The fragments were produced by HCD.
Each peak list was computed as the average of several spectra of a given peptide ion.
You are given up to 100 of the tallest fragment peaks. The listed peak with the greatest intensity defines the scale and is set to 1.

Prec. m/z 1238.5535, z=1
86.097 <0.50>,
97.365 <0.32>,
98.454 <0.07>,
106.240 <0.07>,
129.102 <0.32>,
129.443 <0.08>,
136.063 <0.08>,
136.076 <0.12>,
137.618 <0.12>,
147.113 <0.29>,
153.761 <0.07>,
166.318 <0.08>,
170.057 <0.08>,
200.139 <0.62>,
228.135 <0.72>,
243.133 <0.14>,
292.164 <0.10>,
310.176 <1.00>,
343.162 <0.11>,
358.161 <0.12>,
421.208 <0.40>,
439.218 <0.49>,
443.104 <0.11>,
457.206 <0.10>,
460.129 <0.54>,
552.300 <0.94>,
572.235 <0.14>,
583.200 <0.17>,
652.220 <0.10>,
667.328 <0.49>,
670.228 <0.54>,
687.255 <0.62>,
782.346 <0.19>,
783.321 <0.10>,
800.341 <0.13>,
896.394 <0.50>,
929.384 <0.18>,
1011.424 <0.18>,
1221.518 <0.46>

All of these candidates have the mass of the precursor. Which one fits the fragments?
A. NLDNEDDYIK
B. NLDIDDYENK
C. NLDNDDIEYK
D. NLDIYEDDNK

C
Number of matched b and y ions: 7 for A, 6 for B, 15 for C and 6 for D.

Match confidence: high
Labelled peaks: 86.097 Imm-L/I, 129.102 y1-H2O, 136.076 Imm-Y, 147.113 y1, 200.139 a2, 228.135 b2, 243.133 int. IE, 292.164 y2-H2O, 310.176 y2, 343.162 b3, 358.161 int. DIE, 421.208 y3-H2O, 439.218 y3, 457.206 b4, 460.129 int. DNDD, 552.300 y4, 572.235 b5, 667.328 y5, 670.228 b6-NH3, 687.255 b6, 782.346 y6, 783.321 b7-NH3, 800.341 b7, 896.394 y7, 929.384 b8, 1011.424 y8, 1221.518 p-NH3